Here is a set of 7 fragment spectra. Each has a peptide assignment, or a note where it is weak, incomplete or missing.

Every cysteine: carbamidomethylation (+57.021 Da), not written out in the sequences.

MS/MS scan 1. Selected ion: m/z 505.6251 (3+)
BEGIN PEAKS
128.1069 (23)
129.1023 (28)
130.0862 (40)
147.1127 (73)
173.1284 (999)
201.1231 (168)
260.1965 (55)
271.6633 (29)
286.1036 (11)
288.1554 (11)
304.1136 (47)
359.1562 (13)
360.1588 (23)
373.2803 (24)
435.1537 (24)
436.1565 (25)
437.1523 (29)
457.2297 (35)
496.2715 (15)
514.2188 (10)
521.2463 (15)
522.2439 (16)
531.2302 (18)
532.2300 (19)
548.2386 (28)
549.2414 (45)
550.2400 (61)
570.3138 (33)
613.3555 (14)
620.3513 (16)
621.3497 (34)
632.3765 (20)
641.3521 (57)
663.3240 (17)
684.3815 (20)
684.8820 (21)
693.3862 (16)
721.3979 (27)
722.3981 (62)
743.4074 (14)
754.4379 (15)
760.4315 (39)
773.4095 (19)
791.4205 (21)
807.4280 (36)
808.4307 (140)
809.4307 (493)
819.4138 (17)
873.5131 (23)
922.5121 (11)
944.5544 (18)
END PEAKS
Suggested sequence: RNWLALQLRTDK with an M+1 precursor - 90%
PTMs: none
Chemical formula: C67H112N22O18
Intensity explained: 15%
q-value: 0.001
Matched peaks:
147.1127 y1
641.3521 b5
130.0862 y1-NH3
760.4315 y6
457.2297 b3
570.3138 b4
129.1023 y1-H2O
873.5131 y7
684.8820 b11 2+ isotope
632.3765 y5
684.3815 b11 2+
944.5544 y8
754.4379 b6
613.3555 y10-H2O 2+
743.4074 y6-NH3

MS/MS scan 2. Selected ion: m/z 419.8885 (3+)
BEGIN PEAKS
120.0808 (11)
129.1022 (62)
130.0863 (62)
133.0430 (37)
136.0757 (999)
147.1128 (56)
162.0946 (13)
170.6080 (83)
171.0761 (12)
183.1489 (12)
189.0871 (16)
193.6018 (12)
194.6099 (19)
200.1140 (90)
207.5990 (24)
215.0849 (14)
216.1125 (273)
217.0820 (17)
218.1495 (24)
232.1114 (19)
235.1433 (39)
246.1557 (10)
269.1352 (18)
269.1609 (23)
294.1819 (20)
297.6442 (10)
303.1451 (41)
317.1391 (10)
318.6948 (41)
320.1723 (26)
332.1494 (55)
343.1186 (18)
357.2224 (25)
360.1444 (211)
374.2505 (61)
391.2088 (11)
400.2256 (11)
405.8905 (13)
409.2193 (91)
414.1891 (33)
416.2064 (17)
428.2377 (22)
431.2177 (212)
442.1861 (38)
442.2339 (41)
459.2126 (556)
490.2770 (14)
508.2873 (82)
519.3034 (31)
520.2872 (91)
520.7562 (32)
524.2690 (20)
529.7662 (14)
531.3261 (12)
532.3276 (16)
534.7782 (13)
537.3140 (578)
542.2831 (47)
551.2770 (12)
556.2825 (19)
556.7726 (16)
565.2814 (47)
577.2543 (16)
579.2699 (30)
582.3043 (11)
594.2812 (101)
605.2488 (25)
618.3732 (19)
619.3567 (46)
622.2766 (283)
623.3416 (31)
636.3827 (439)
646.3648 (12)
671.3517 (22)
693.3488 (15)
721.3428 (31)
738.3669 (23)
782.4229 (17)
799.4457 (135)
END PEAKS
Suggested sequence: (carb)-RCVYVYRAK - 90%
PTMs: carbamylation on the N-terminus
Chemical formula: C55H88N18O14S
Intensity explained: 77%
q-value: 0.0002
Matched peaks:
136.0757 immonium Y
537.3140 y4
459.2126 b3
636.3827 y5
622.2766 b4
431.2177 a3
360.1444 b2
799.4457 y6
594.2812 a4
520.2872 y4-NH3
200.1140 b1
130.0863 y1-NH3
129.1022 y1-H2O
374.2505 y3
147.1128 y1
332.1494 a2
619.3567 y5-NH3
318.6948 y5 2+
442.1861 b3-NH3
133.0430 immonium C(cam)
520.7562 b7 2+
519.3034 y4-H2O
721.3428 b5
320.1723 internal-YR
605.2488 b4-NH3
357.2224 y3-NH3
218.1495 y2
269.1609 y4 2+
343.1186 b2-NH3
782.4229 y6-NH3
693.3488 a5
490.2770 internal-VYRA
391.2088 internal-YRA
400.2256 y6 2+
582.3043 internal-YVYR

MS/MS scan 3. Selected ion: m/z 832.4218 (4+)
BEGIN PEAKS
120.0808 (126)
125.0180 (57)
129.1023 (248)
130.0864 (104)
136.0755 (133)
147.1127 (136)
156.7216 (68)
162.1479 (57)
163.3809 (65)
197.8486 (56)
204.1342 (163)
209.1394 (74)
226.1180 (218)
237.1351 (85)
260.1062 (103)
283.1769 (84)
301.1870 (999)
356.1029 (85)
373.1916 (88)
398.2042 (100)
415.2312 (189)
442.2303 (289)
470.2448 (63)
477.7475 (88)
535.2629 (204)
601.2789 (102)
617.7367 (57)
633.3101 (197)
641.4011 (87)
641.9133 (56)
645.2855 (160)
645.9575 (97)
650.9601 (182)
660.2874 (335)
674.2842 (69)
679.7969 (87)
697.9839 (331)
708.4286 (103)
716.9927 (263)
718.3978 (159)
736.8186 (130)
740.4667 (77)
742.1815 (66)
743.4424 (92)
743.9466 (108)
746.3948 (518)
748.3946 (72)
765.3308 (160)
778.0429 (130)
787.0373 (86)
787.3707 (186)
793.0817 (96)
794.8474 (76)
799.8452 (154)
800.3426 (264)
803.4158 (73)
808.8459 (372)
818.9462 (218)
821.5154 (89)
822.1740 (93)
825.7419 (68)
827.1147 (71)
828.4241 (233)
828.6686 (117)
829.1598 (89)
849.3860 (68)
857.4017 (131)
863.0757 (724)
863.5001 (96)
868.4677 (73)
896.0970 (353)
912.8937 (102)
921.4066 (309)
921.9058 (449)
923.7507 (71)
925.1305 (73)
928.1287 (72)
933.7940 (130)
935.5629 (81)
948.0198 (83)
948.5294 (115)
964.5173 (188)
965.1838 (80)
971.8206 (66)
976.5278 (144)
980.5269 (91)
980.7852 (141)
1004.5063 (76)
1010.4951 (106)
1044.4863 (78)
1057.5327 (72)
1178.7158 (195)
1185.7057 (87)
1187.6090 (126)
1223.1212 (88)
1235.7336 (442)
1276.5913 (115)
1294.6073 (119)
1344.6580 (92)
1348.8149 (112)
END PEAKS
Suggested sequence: (carb)-RGAAAYIHADCENGSPQHLGPLLDVLLNPGK - 70%
Matched peaks:
301.1870 y3
863.0757 b24 3+
746.3948 b7
921.9058 b17 2+ isotope
1235.7336 y12
808.8459 b15 2+
896.0970 b25 3+
660.2874 b18 3+
697.9839 b19 3+
921.4066 b17 2+
442.2303 b8 2+
800.3426 b15-H2O 2+ isotope
716.9927 b20 3+
129.1023 y1-H2O
226.1180 internal-PQ
535.2629 b10 2+
633.3101 b6
1178.7158 y11
415.2312 y4
787.3707 b22 3+ isotope
204.1342 y2
765.3308 b14 2+
718.3978 a7
799.8452 b15-H2O 2+
976.5278 y19-NH3 2+
147.1127 y1
136.0755 immonium Y
933.7940 b26 3+
736.8186 b13 2+
1348.8149 y13
743.9466 y14 2+ isotope
130.0864 y1-NH3
912.8937 b17-NH3 2+
398.2042 y4-NH3
743.4424 y14 2+
477.7475 b9 2+
641.4011 y6
679.7969 b12 2+
787.0373 b22 3+
283.1769 y3-H2O
740.4667 y7
470.2448 b5

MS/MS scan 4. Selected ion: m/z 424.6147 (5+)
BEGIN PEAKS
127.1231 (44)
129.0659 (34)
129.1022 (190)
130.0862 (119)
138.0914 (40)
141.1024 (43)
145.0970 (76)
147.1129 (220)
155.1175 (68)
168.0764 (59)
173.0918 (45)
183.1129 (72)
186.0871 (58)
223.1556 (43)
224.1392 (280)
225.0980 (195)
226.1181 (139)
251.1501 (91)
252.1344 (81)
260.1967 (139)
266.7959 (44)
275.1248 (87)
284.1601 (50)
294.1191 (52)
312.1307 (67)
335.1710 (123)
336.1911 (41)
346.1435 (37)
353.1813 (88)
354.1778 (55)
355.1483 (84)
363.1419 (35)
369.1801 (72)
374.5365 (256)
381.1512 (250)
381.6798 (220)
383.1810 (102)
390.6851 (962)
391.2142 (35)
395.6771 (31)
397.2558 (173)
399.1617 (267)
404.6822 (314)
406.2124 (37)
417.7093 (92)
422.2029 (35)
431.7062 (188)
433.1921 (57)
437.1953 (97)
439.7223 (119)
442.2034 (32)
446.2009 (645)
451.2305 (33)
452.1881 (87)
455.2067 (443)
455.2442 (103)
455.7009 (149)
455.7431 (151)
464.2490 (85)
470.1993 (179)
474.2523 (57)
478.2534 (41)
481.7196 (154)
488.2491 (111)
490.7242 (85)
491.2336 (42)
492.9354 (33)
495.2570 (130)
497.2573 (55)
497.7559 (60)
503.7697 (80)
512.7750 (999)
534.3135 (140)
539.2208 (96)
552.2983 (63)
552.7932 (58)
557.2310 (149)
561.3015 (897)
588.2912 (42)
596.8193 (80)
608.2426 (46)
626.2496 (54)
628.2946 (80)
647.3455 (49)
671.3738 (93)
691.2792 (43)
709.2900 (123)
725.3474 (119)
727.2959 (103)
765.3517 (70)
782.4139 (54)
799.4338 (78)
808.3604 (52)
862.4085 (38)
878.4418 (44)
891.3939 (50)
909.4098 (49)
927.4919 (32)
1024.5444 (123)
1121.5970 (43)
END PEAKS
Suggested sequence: unassigned

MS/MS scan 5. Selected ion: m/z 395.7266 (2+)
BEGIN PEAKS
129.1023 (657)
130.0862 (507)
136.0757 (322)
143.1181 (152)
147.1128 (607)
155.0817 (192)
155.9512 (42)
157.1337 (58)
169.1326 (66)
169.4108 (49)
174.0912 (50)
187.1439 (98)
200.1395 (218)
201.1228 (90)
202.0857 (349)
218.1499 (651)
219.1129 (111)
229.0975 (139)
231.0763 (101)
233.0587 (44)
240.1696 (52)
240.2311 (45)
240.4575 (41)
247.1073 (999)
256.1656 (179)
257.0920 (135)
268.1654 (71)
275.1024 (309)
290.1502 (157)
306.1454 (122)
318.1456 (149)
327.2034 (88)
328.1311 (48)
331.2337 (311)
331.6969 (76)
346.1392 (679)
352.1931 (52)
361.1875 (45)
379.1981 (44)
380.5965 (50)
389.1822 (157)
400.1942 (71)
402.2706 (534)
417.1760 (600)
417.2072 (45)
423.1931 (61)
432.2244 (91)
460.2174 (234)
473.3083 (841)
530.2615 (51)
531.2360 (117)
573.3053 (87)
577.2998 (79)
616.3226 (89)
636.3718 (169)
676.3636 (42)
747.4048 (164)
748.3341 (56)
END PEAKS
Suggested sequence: AT(-h2o)YAAIAK - 90%
PTMs: dehydration on T2
Chemical formula: C37H59N9O10
Intensity explained: 66%
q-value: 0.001
Matched peaks:
247.1073 internal-T(-h2o)Y
473.3083 y5
129.1023 y1-H2O
218.1499 y2
147.1128 y1
402.2706 y4
130.0862 y1-NH3
136.0757 immonium Y
331.2337 y3
460.2174 b5
200.1395 y2-H2O
155.0817 b2
256.1656 internal-AAI
636.3718 y6
389.1822 b4
290.1502 a3
318.1456 b3
229.0975 internal-T(-h2o)Y-H2O
306.1454 internal-YAA
219.1129 internal-T(-h2o)Y-CO
432.2244 a5
201.1228 y2-NH3
327.2034 internal-AAIA
573.3053 b6
361.1875 a4

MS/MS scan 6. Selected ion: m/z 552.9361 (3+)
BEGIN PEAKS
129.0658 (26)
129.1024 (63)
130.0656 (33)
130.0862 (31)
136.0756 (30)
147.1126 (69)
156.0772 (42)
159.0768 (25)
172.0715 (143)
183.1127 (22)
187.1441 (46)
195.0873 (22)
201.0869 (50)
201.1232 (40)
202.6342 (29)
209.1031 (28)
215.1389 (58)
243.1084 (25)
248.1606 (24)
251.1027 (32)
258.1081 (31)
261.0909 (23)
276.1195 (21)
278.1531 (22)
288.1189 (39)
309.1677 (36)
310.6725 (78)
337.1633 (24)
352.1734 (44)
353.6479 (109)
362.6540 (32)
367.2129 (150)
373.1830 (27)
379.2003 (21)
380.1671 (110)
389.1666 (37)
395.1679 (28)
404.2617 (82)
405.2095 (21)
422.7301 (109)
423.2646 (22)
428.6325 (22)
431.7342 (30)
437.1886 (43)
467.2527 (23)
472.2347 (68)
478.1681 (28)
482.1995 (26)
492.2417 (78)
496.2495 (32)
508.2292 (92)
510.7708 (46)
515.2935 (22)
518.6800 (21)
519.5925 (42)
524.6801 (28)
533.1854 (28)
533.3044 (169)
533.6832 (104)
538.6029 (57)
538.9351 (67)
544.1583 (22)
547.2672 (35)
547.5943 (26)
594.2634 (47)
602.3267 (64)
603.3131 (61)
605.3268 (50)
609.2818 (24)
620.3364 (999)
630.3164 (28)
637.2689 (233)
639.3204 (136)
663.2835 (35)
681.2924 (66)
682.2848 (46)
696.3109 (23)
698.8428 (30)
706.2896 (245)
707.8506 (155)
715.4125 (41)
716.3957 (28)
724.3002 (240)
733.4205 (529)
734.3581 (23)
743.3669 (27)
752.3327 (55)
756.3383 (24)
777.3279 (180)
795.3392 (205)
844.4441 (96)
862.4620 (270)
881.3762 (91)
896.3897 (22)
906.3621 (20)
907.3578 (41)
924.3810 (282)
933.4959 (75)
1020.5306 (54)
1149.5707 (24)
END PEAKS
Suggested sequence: (carb)-GAAHGAESAELSERTK - 90%
PTMs: carbamylation on the N-terminus
Chemical formula: C66H109N23O27
Intensity explained: 80%
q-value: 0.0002
Matched peaks:
620.3364 y5
733.4205 y6
924.3810 b10
862.4620 y7
706.2896 b8-H2O
724.3002 b8
637.2689 b7
795.3392 b9
777.3279 b9-H2O
533.3044 y4
707.8506 y13 2+
367.2129 y6 2+
172.0715 b2
639.3204 y12 2+
380.1671 b4
422.7301 y7-H2O 2+
353.6479 b8-H2O 2+
844.4441 y7-H2O
508.2292 b6
404.2617 y3
310.6725 y5 2+
933.4959 y8
147.1126 y1
472.2347 y13 3+
602.3267 y5-H2O
129.1024 y1-H2O
603.3131 y5-NH3
1020.5306 y9
201.0869 internal-AE
510.7708 y9 2+
352.1734 a4
437.1886 b5
519.5925 y15 3+
715.4125 y6-H2O
201.1232 internal-LS
288.1189 internal-AES
389.1666 b9-H2O 2+
362.6540 b8 2+
130.0862 y1-NH3
258.1081 internal-GAE
698.8428 y13-H2O 2+
431.7342 y7 2+
202.6342 y3 2+
209.1031 internal-AH
395.1679 internal-HGAE
716.3957 y6-NH3
630.3164 y12-H2O 2+
743.3669 y14 2+
373.1830 internal-SER
129.0658 internal-GA
159.0768 internal-SA
243.1084 b3
1149.5707 y10
337.1633 internal-AAHG
248.1606 y2
467.2527 y8 2+
734.3581 y14-H2O 2+
896.3897 a10
195.0873 internal-HG
515.2935 y4-H2O
183.1127 internal-LS-H2O
906.3621 b10-H2O

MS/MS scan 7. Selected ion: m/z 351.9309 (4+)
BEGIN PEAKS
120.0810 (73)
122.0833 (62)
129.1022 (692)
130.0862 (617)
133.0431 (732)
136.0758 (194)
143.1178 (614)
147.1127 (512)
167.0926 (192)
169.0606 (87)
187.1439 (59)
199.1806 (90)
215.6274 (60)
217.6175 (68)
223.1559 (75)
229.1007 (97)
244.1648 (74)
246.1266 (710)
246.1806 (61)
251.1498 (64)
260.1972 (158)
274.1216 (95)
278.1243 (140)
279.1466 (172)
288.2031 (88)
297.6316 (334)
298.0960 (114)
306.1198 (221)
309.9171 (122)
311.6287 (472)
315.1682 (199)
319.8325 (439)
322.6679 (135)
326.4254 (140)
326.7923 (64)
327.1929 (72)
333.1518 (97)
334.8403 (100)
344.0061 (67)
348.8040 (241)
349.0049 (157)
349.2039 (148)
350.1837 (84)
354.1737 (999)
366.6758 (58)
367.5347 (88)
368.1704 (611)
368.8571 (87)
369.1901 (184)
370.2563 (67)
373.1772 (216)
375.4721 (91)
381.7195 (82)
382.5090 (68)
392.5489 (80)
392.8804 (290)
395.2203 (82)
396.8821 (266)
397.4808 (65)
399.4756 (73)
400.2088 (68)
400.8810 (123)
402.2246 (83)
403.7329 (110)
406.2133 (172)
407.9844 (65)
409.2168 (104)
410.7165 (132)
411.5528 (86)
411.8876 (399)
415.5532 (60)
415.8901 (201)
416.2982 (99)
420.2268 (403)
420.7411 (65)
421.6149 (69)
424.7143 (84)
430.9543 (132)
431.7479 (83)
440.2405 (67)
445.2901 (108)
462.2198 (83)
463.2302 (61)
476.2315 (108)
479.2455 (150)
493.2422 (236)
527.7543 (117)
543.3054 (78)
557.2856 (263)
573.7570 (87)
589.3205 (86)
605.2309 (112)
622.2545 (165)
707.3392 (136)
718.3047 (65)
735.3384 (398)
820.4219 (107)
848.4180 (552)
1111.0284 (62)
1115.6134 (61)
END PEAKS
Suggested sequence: (pyro)-EGHRCLLHCLK - 75%
Matched peaks:
133.0431 immonium C(cam)
129.1022 y1-H2O
130.0862 y1-NH3
368.1704 b6 2+
848.4180 b7
147.1127 y1
311.6287 b5 2+
420.2268 y3
735.3384 b6
557.2856 y4
493.2422 b8 2+
306.1198 b3
315.1682 y7 3+
279.1466 y4 2+
622.2545 b5
260.1972 y2
278.1243 a3
707.3392 a6
309.9171 y9 4+
820.4219 a7
169.0606 b2
424.7143 b7 2+
462.2198 b4
543.3054 internal-RCLL
382.5090 b9 3+
718.3047 b6-NH3

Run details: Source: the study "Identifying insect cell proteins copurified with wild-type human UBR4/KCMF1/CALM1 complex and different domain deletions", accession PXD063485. The sample was obtained from Trichoplusia ni. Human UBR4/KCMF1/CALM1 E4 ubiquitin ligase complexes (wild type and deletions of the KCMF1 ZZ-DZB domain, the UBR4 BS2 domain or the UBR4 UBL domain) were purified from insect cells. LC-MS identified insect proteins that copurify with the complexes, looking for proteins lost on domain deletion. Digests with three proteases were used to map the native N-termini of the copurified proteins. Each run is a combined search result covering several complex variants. The sample: strain: High Five cells; material: purified recombinant human UBR4/KCMF1/CALM1 complex with copurified insect proteins; extract: HisTrap affinity and size-exclusion purification. Peptides were generated by digestion with trypsin. Instrument: Orbitrap Exploris 480, HCD.